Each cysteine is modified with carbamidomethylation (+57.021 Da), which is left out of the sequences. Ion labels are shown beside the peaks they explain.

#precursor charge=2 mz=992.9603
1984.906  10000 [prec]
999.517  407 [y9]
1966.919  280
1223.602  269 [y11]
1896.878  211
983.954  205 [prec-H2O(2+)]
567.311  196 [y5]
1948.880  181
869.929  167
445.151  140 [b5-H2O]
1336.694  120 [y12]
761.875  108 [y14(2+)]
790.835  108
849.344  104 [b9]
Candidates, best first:
1) SCGSAGEISHGDFIYTGVK: probable
Mods: only the fixed ones
Monoisotopic mass: 1983.8996 Da
Explained intensity: 92%
Protein: Complement receptor type 2-like (LOC115165821, A0A674CMJ6)
Measured neutral mass: 1983.906 Da
Residues the ladder does not order: S1-A5, G6-E7, G11-I14, Y15-K19

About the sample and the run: Proteins were subjected to digestion with trypsin. Instrument of acquisition: timsTOF Pro.